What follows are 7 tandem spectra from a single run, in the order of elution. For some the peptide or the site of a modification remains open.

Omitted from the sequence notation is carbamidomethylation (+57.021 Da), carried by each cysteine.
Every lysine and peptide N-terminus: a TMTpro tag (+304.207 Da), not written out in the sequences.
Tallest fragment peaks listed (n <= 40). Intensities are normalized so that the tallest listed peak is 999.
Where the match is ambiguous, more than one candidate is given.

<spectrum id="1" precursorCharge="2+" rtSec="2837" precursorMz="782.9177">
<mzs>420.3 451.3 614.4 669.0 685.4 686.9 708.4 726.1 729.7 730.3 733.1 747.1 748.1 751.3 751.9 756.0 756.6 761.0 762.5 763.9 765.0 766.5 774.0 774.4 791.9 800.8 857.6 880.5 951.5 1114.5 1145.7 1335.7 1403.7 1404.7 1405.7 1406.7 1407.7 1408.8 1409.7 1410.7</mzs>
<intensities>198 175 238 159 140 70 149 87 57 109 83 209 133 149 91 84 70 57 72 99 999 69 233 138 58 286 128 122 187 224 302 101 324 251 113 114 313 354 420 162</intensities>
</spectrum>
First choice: DCQATAYK [very strong]
Peaks accounted for:
m/z 451.3: y1 +K
m/z 614.4: y2 +Y
m/z 685.4: y3 +A
m/z 857.6: y5 +AT
m/z 1145.7: y7 +CQ
m/z 420.3: b1 +D
m/z 708.4: b3 +CQ
m/z 880.5: b5 +AT
m/z 951.5: b6 +A
m/z 1114.5: b7 +Y
m/z 762.5: b4-NH3
m/z 774.0: parent-H2O++

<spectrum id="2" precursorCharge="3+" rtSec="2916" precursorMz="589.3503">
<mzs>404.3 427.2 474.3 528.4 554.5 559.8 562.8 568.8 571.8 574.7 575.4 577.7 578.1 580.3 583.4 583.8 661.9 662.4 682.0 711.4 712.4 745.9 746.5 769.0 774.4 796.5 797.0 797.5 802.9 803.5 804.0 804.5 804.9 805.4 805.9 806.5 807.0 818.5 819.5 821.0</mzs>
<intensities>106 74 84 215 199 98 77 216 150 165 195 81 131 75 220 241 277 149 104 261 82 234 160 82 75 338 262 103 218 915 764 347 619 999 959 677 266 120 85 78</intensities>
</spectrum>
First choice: VINNGPRPVAPATR [very strong]
Peaks accounted for:
m/z 802.9: b5
m/z 662.4: b10++
m/z 583.8: parent-H2O+++

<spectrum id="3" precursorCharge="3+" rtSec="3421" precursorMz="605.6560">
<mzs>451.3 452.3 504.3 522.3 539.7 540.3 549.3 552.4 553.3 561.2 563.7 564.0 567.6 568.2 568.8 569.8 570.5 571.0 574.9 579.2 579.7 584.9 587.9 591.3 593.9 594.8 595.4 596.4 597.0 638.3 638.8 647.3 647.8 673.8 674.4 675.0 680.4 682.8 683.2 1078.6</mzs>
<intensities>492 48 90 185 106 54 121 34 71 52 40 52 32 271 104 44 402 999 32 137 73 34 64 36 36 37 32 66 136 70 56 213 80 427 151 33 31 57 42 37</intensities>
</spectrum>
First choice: GWADSDAAGASAK [strong]
Peaks accounted for:
m/z 451.3: y1 +K
m/z 522.3: y2 +A
m/z 680.4: y4 +AS
m/z 1078.6: b8
m/z 539.7: b8++
m/z 568.2: b9++ +G
m/z 647.3: b11++ +AS
m/z 682.8: b12++ +A
m/z 673.8: b12-H2O++
m/z 504.3: b7++ or y2-H2O
m/z 452.3: y1 isotope

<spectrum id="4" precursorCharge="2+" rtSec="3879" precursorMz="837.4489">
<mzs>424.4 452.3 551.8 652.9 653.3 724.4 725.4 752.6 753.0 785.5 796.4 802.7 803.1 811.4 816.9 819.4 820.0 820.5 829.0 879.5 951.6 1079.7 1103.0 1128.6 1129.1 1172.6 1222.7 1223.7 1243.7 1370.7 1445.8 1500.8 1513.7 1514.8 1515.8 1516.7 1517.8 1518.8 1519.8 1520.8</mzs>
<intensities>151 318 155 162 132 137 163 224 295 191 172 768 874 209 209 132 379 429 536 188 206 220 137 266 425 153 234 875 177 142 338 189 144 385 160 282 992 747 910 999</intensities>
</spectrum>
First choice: FGSGAAYGGVAAVSR [weak]
Peaks accounted for:
m/z 879.5: y9
m/z 1222.7: y14
m/z 452.3: b1 +F
m/z 653.3: b4 +GSG
m/z 724.4: b5 +A
m/z 424.4: a1

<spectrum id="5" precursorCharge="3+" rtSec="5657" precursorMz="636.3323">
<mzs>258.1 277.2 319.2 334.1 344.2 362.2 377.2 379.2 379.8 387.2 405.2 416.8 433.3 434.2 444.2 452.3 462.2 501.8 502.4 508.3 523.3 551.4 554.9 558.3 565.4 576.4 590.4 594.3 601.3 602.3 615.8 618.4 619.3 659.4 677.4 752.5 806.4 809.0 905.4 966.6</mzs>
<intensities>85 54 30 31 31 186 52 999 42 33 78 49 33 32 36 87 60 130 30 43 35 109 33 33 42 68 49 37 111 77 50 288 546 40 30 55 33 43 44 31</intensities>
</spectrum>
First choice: AQAWAAVVESDALSNA [strong]
Peaks accounted for:
m/z 590.4: y6
m/z 677.4: y7 +S
m/z 806.4: y8 +E
m/z 905.4: y9 +V
m/z 452.3: b6++
m/z 501.8: b7++ +V
m/z 551.4: b8++ +V
m/z 752.5: b12++
m/z 809.0: b13++ +L
m/z 387.2: y4-NH3

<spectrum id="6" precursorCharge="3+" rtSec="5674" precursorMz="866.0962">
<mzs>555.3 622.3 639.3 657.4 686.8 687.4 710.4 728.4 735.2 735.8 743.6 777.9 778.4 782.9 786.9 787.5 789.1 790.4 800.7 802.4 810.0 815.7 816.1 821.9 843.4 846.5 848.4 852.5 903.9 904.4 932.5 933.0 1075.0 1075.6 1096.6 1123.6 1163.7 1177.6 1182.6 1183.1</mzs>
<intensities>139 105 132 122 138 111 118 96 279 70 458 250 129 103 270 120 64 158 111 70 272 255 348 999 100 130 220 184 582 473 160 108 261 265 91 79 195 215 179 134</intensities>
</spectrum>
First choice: QTAGAISYFELSYAGDGINTVD [weak]
Peaks accounted for:
m/z 790.4: y8
m/z 846.5: b6
m/z 1096.6: b8 +SY
m/z 743.6: b11++ +FEL
m/z 786.9: b12++ +S
m/z 903.9: b14++ +YA
m/z 932.5: b15++ +G
m/z 1075.0: b18++ +DGI
m/z 1182.6: b20++ +NT
m/z 843.4: y9-H2O

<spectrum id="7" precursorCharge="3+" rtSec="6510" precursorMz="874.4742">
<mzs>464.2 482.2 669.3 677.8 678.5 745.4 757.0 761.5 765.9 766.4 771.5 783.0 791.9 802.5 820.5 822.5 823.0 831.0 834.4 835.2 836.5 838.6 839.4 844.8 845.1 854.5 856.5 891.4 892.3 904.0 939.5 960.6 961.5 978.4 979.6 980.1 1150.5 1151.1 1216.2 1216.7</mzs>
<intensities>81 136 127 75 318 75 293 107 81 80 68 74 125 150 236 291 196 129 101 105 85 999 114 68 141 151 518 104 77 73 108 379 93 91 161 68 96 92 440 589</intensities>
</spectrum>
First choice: QLISDVPLCSLLSGGLDSSAITA [weak]
Peaks accounted for:
m/z 834.4: y9
m/z 891.4: y10 +G
m/z 978.4: y11 +S
m/z 960.6: b6
m/z 765.9: b11++
m/z 822.5: b12++ +L
m/z 979.6: b16++
m/z 1216.2: b21++
m/z 757.0: b11-H2O++
m/z 892.3: y10 isotope
m/z 961.5: b6 isotope

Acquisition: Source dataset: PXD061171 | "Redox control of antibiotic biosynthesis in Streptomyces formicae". Sample source (organism): Streptomyces formicae. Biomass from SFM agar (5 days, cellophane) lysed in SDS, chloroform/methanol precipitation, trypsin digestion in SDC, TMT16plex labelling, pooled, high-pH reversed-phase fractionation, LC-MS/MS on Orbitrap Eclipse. Experimental condition: material: whole-cell biomass; medium: SFM agar; time: 5 days growth. The proteins had been digested by trypsin. The instrument in this experiment was Orbitrap Eclipse; ions were fragmented by CID. MS2 resolution: low (0.5 m/z tolerance).